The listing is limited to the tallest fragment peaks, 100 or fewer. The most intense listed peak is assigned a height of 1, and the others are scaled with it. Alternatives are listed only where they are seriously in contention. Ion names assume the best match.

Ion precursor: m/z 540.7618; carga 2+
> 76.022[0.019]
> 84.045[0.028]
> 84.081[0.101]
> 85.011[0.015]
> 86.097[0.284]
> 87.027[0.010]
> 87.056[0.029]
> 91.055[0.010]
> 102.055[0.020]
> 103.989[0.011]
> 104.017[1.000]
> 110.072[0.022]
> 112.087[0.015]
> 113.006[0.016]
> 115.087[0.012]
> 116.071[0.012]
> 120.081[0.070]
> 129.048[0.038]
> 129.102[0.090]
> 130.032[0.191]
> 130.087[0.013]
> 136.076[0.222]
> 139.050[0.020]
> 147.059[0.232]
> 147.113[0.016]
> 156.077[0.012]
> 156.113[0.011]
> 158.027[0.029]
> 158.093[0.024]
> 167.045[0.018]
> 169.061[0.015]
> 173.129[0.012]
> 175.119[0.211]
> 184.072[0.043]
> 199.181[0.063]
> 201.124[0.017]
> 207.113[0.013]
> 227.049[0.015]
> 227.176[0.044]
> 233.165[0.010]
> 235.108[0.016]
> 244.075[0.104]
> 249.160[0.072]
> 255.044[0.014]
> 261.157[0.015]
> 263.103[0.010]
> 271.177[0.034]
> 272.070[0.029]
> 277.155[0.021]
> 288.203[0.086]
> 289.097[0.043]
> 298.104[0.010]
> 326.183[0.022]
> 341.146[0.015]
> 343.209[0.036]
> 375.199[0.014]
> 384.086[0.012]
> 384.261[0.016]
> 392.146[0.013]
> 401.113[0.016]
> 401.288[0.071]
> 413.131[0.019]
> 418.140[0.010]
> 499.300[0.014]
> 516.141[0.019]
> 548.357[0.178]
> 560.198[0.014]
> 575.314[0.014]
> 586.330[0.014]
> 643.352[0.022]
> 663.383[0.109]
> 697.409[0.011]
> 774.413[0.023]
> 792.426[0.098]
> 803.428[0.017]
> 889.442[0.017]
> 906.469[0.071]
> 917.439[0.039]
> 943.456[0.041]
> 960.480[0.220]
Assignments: imm L/I 86.097 | a1 147.059 | y1 175.119 | y4 548.357 | y5 663.383 | y6 792.426 | y2 288.203 | y3 401.288 | y7 906.469 | imm F 120.081 | b2 289.097 | y2-NH3 271.177 | imm N 87.056 | b2-NH3 272.070 | imm E-H2O 84.045 | y1-NH3 158.093 | y6-H2O 774.413 | imm E 102.055 | b4-NH3 516.141 | y7-NH3 889.442 | b3-NH3 401.113 | y3-NH3 384.261 | imm R-NH3 112.087 | internal-EDF 392.146 | b3 418.140
Proposed peptide: C(pam)NEDFLLR
Confidence: probable
Next best: none close
PTMs: propionamide on C1
Elemental formula: C46H73N13O15S
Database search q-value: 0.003
Organism: Plasmodium falciparum
Stretches of unproven order: none

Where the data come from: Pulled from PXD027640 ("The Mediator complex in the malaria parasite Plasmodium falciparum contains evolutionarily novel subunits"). The sample was prepared from Plasmodium falciparum 3D7. Co-immunoprecipitation of HA-tagged PfMed31 from P. falciparum 3D7 parasites; bound proteins analysed by LC-MS/MS on a Q Exactive. Experimental condition: strain: 3D7; genotype: PfMed31 HA-tagged; treatment: bait: PfMed31-HA. Enzyme: trypsin. Instrument used: Q Exactive.